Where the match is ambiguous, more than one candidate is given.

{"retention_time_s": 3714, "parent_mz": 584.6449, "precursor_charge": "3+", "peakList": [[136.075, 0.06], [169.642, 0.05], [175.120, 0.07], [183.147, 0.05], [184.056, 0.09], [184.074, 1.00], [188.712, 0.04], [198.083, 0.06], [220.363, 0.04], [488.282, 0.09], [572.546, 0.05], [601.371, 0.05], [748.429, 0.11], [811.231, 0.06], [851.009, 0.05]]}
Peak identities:
175.120  y1 +R
488.282  y4 +EAI
601.371  y5 +L
748.429  y6 +F
136.075  imm Y
Candidate: TGEIETYPLFLEAIR (prob. 90%)
Calculated mass: 1750.9142 Da
Precursor mass error: -0.7 ppm
Bond coverage: 4 of 14
Residues the ladder does not order: T1-L9, E12-I14

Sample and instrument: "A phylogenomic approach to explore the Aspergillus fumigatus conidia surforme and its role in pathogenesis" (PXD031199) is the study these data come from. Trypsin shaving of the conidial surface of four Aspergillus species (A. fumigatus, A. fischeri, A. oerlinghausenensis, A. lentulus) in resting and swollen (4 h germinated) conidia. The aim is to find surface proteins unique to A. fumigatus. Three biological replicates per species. Sample details: material: conidial surface peptides (trypsin shaving); medium: potato dextrose agar. The digesting enzyme was trypsin. MS used: Q Exactive HF.